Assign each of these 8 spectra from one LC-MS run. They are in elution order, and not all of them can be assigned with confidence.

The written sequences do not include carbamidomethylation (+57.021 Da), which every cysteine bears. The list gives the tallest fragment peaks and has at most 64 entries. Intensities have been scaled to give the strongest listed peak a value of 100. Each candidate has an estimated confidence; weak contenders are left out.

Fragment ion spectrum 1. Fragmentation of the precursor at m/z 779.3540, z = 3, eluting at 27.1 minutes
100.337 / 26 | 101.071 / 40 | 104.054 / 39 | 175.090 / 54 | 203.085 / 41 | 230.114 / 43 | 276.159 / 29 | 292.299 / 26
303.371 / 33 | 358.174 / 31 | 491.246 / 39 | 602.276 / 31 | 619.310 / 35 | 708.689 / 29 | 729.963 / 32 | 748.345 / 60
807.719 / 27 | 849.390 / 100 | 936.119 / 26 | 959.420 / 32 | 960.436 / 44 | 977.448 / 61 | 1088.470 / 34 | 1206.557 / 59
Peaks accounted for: 276.159 -> y2 +EK, 491.246 -> y4 +SQ, 619.310 -> y5 +Q, 748.345 -> y6 +E, 849.390 -> y7 +T, 977.448 -> y8 +Q, 1206.557 -> y10 +TQ, 203.085 -> b2 +MA, 602.276 -> y5-NH3, 960.436 -> y8-NH3, 1088.470 -> y9-NH3, 175.090 -> a2, 230.114 -> internal-QT, 358.174 -> internal-QQT, 101.071 -> immonium Q, 104.054 -> immonium M
Candidate: MAAEREGQQQTQQTEQSQEK with an M+1 precursor
Match confidence: very weak
Not ruled out: MAAEREGQ(+0.98)QQTQQTEQSQEK [very weak]; MAAEREGQQ(+0.98)QTQQTEQSQEK [very weak]; MAAEREGQQQ(+0.98)TQQTEQSQEK [very weak]

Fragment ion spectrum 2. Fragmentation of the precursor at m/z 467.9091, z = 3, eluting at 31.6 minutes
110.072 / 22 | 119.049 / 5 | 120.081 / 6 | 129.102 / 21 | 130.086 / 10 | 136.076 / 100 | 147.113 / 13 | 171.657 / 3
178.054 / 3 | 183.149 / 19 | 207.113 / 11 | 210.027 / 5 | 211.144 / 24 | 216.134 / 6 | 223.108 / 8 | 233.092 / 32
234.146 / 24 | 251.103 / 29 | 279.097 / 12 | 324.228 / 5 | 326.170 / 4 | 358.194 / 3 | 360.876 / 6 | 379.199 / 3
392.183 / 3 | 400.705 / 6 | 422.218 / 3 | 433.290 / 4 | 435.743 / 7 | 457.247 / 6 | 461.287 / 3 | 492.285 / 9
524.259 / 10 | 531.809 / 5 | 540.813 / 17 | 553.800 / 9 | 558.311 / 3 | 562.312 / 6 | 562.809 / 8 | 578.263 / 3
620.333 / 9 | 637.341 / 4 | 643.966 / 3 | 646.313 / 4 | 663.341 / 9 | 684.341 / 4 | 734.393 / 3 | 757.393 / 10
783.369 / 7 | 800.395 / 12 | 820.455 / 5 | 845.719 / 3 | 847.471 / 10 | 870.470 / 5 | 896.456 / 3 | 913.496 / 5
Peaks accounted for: 147.113 -> y1 +K, 234.146 -> y2 +S, 492.285 -> y4 +TR(+0.98), 663.341 -> y6 +GN, 800.395 -> y7 +H, 400.705 -> y7^2, 913.496 -> y8 +L, 457.247 -> y8^2, 562.312 -> y10^2 +PL, 279.097 -> b2 +YD, 129.102 -> y1-H2O, 130.086 -> y1-NH3, 216.134 -> y2-H2O, 646.313 -> y6-NH3, 783.369 -> y7-NH3, 896.456 -> y8-NH3, 553.800 -> y10-NH3^2, 251.103 -> a2, 183.149 -> internal-PL-CO, 211.144 -> internal-PL, 324.228 -> internal-PLL, 326.170 -> internal-DPL, 422.218 -> internal-LHGN, 461.287 -> internal-PLLH, 110.072 -> immonium H, 136.076 -> immonium Y, 562.809 -> y10^2 13C
Candidate: YDPLLHGNTR(+0.98)SK
Match confidence: strong
Molecular formula: C61H96N18O20; Theoretical neutral mass: 1400.7048 Da; Precursor mass error: +0.5 ppm; Order not fixed by the main ion series: Y1-D2, P3-L4, G7-N8, T9-R10

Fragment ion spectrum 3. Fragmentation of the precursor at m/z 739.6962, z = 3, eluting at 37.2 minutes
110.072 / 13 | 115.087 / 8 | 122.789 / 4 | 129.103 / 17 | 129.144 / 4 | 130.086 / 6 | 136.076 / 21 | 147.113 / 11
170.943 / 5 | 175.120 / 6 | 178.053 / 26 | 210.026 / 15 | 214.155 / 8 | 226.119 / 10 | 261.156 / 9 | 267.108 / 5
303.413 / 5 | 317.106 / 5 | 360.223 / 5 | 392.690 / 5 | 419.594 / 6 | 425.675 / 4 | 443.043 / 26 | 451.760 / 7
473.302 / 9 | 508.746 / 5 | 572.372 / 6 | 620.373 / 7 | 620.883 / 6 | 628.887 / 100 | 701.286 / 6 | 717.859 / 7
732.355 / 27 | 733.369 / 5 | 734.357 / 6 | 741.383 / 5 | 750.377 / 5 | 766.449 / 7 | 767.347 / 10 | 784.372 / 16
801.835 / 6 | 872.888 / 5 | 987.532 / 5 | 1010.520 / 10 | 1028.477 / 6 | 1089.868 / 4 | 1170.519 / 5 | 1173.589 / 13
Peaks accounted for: 147.113 -> y1 +K, 261.156 -> y2 +N, 360.223 -> y3 +V, 473.302 -> y4 +I, 572.372 -> y5 +V, 766.449 -> y7 +GH, 1010.520 -> y9 +DE, 1173.589 -> y10 +Y, 784.372 -> b6, 392.690 -> b6^2, 872.888 -> b14^2, 129.103 -> y1-H2O, 130.086 -> y1-NH3, 767.347 -> b6-NH3, 110.072 -> immonium H, 136.076 -> immonium Y
Candidate: VREHFN(+0.98)PYYDEGHVIVNK
Match confidence: strong
Molecular formula: C101H145N27O30; Theoretical neutral mass: 2216.0651 Da; Precursor mass error: +0.8 ppm; Order not fixed by the main ion series: V1-N6, P7-Y8, D10-E11, G12-H13

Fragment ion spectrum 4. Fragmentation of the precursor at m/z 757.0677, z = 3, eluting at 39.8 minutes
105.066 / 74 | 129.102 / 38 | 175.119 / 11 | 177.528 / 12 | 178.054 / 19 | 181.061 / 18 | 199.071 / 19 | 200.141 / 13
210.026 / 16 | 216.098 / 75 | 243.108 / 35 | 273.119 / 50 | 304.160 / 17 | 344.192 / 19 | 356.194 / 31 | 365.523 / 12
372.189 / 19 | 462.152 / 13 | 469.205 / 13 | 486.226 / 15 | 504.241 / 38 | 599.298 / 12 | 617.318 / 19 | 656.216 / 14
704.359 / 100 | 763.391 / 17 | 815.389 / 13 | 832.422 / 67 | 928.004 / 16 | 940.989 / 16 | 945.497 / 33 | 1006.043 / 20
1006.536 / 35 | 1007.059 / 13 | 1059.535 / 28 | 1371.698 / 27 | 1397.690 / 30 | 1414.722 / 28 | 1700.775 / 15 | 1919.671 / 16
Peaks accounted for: 175.119 -> y1 +R, 304.160 -> y2 +E, 504.241 -> y4 +AE, 617.318 -> y5 +I, 704.359 -> y6 +S, 832.422 -> y7 +Q, 945.497 -> y8 +L, 1414.722 -> y12, 216.098 -> b2 +SQ, 273.119 -> b3 +G, 372.189 -> b4 +V, 486.226 -> b5 +N, 815.389 -> y7-NH3, 1397.690 -> y12-NH3, 763.391 -> y13-NH3^2, 940.989 -> y16-NH3^2, 199.071 -> b2-NH3, 469.205 -> b5-NH3, 344.192 -> a4, 243.108 -> internal-NQ, 356.194 -> internal-NQL
Candidate: SQGVNQLKPTRN(+0.98)LQSIAEER
Match confidence: strong
Molecular formula: C94H161N31O34; Theoretical neutral mass: 2268.1822 Da; Precursor mass error: -0.4 ppm; Order not fixed by the main ion series: S1-Q2, Q6-K8, P9-N12, A17-E18

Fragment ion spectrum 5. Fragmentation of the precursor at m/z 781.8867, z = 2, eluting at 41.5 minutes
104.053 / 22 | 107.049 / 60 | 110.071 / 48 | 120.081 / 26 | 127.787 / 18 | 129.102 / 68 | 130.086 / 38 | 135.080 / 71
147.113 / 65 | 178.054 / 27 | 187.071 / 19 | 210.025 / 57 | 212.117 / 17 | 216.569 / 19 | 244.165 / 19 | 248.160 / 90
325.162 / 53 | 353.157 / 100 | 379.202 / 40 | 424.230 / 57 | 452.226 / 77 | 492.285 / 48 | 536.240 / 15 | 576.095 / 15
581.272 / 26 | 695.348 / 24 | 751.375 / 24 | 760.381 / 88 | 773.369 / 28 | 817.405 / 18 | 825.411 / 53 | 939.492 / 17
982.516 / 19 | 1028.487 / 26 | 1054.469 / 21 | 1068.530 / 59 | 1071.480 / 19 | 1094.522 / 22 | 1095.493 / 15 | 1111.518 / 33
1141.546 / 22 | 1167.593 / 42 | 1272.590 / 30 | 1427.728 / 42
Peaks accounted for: 147.113 -> y1 +K, 248.160 -> y2 +T, 379.202 -> y3 +M, 492.285 -> y4 +L, 825.411 -> y7 +FAD, 353.157 -> b4, 452.226 -> b5 +V, 581.272 -> b6 +E, 129.102 -> y1-H2O, 130.086 -> y1-NH3, 325.162 -> a4, 424.230 -> a5, 104.053 -> immonium M, 110.071 -> immonium H, 120.081 -> immonium F
Candidate: ASGHVERFADLMTK with an M+1 precursor
Match confidence: strong
Molecular formula: C67H108N20O21S; Theoretical neutral mass: 1560.7719 Da; Order not fixed by the main ion series: A1-H4, F8-D10

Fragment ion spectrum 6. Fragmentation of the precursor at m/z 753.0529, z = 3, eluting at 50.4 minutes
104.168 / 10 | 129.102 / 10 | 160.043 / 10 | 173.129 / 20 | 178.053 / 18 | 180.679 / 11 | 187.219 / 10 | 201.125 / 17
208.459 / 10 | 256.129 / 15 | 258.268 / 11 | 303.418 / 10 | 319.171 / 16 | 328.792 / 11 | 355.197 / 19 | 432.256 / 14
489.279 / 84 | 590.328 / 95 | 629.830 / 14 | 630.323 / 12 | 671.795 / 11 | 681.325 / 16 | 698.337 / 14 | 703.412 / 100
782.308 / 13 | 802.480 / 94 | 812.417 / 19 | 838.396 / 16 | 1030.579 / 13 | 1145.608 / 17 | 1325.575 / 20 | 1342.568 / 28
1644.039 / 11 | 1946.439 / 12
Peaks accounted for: 319.171 -> y3 +SGR, 432.256 -> y4 +L, 489.279 -> y5 +G, 590.328 -> y6 +T, 703.412 -> y7 +L, 802.480 -> y8 +V, 1030.579 -> y10 +DI, 1145.608 -> y11 +D, 256.129 -> b3 +PSA, 355.197 -> b4 +V, 1342.568 -> b14, 671.795 -> b14^2, 681.325 -> b8-H2O, 838.396 -> b9-NH3, 1325.575 -> b14-NH3, 173.129 -> internal-VT-CO, 201.125 -> internal-VT
Candidate: PSAVTN(+0.98)GARGAEDDIVLTGLSGR
Match confidence: strong
Molecular formula: C93H157N29O36; Theoretical neutral mass: 2256.1346 Da; Precursor mass error: +1.0 ppm; Order not fixed by the main ion series: P1-A3, T5-E12, S21-R23

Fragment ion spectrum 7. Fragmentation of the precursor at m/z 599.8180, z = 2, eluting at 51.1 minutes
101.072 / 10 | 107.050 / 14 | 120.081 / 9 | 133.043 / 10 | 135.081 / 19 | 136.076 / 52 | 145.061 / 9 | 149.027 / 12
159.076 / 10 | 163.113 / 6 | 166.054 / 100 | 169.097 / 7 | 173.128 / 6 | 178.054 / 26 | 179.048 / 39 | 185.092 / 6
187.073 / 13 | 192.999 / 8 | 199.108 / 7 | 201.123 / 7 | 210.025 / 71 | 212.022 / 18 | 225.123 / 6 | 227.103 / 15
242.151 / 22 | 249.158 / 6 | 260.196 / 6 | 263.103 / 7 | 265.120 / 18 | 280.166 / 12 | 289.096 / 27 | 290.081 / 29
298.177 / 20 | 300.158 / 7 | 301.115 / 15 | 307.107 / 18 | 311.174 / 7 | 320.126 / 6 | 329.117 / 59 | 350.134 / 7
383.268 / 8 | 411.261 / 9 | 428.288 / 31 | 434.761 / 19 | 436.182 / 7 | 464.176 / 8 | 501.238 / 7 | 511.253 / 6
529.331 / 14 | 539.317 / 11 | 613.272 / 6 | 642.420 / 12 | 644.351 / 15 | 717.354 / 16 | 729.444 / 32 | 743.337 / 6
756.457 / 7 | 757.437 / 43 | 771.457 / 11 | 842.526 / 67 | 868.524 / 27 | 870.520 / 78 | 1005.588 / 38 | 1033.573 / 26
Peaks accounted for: 166.054 -> y1 +M(+15.99), 329.117 -> y2 +Y, 644.351 -> b6, 757.437 -> b7 +I, 870.520 -> b8 +L, 265.120 -> y2-CH4SO, 729.444 -> a7, 842.526 -> a8, 120.081 -> immonium F, 136.076 -> immonium Y
Candidate: RPFGVSILYM(+15.99)
Match confidence: moderate

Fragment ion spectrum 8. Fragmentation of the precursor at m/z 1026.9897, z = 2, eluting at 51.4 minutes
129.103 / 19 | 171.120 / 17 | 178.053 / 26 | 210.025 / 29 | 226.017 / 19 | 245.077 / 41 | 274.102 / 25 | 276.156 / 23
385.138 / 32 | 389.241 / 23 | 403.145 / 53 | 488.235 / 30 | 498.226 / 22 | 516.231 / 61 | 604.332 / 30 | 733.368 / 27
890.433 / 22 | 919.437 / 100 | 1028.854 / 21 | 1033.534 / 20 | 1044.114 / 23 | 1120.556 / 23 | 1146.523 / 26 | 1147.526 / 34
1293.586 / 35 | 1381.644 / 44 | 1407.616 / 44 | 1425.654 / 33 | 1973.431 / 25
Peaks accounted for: 276.156 -> y2 +EK, 389.241 -> y3 +L, 604.332 -> y5 +SQ, 733.368 -> y6 +E, 919.437 -> y8 +GE, 890.433 -> y15^2, 274.102 -> b3 +SAD, 403.145 -> b4 +E, 516.231 -> b5 +L, 129.103 -> y1-H2O, 1407.616 -> y12-NH3, 385.138 -> b4-H2O, 498.226 -> b5-H2O, 488.235 -> a5, 245.077 -> internal-DE
Candidate: SADELLN(+0.98)FSRGEESQLEK
Match confidence: strong
Molecular formula: C86H137N23O35; Theoretical neutral mass: 2051.9647 Da; Precursor mass error: +0.1 ppm; Order not fixed by the main ion series: S1-D3, L6-R10, G11-E12, S14-Q15, E17-K18

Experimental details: The enzyme used for digestion was trypsin. Tandem mass spectra were obtained on Q Exactive by means of HCD fragmentation.